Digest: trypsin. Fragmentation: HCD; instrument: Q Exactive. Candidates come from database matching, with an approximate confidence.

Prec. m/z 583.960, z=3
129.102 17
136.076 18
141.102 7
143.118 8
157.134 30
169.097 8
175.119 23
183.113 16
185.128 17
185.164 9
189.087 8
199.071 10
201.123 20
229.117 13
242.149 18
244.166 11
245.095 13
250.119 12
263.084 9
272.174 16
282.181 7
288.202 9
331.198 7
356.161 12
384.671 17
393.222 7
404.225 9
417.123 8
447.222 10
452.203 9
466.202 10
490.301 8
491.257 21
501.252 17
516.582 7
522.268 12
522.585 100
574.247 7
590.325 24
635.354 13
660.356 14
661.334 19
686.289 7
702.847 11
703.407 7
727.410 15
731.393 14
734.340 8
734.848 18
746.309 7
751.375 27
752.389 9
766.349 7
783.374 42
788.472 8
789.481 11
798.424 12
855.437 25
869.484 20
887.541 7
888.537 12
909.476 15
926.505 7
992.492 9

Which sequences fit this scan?
* LAPM[Oxidation]TVEHGYLEFAR 0.99

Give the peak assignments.
175.119 is y1, 393.222 is y3, 522.268 is y4, 635.354 is y5, 855.437 is y7, 992.492 is y8, 661.334 is y11++, 734.848 is y12++, 783.374 is y13++, 522.585 is y13+++, 185.128 is b2, 282.181 is b3, 702.847 is y12-CH4SO++, 751.375 is y13-CH4SO++, 157.134 is a2, 136.076 is imm. Y